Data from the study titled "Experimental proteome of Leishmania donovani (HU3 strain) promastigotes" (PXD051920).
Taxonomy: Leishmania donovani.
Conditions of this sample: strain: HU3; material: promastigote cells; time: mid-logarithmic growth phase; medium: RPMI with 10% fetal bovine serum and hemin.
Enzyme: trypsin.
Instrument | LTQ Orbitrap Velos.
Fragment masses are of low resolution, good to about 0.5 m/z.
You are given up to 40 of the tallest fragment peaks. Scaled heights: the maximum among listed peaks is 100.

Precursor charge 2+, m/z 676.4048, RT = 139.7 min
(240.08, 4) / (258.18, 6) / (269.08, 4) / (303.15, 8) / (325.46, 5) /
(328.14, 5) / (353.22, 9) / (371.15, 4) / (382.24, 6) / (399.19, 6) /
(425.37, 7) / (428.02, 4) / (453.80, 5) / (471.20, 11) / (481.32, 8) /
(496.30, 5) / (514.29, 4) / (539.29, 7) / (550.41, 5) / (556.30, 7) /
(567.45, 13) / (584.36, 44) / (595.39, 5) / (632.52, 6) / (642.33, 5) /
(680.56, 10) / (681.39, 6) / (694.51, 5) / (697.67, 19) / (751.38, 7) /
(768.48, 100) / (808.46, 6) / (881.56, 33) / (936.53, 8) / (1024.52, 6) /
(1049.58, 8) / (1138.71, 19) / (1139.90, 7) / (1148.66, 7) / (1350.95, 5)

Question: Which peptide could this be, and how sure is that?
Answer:
  NVNE(+14.02)ILAPALVGK (highly likely)

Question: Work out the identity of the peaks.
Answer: y8 (768.48), y6 (584.36), y9 (881.56), y11 (1138.71), b5-17 or y6-17 (567.45), b4 (471.20), b9 (936.53), b10 (1049.58), y3 (303.15), a5 (556.30), b11 (1148.66), y11+i (1139.90), y10 (1024.52), y4-17 (399.19), b3 (328.14)

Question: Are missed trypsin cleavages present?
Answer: Zero.

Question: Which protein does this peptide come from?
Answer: phosphopyruvate hydratase (CGC20_38330, A0A3S7WT45), residues 68 to 80 (shared; other genes: 1).

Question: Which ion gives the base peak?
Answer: m/z 768.48 is labelled y8, which refers to the last 8 residues (LAPALVGK), charge 1+.